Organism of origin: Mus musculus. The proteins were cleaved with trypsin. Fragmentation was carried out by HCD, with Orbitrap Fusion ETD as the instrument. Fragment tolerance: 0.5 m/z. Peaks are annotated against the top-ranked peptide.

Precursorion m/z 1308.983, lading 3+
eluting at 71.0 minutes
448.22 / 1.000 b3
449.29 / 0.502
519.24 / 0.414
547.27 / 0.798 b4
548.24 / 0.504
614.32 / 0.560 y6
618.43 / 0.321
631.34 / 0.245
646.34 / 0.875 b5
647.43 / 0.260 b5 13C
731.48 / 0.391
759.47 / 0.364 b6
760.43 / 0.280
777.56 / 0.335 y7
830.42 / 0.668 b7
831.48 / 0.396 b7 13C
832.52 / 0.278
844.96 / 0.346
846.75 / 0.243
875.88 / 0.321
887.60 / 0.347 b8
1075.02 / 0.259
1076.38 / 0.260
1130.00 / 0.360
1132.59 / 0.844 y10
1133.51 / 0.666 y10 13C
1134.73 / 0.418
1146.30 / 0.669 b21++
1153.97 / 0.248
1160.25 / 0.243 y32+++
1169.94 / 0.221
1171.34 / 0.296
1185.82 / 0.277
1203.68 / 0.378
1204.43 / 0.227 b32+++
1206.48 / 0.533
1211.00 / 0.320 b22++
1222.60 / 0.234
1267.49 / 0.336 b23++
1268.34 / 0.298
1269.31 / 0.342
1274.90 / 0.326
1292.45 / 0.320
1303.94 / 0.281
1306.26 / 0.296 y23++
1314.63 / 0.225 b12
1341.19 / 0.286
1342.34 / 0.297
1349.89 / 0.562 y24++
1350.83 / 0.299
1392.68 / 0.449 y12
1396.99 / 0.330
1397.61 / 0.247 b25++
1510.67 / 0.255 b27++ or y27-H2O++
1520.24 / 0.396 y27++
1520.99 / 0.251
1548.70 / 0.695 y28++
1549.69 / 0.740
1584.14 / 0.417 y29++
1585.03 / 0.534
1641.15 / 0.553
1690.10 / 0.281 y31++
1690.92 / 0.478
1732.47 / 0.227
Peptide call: YFHVVIAGPQDSPFEGGTFKLELFLPEEYPMAAPK
How sure: 0.90
Monoisotopic mass: 3923.9484 Da | Cleavages seen: 15 of 34 | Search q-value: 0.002 | Protein match: Ubiquitin-conjugating enzyme E2 N (Ube2n, P61089) | Protein positions: 34-68 | Taxon: Mus musculus | Measured neutral mass: 3923.927 Da | Residues whose order the peaks leave open: Y1-H3, P9-D11, P13-L21, F24-L25, P26-E28, P30-A32, A33-K35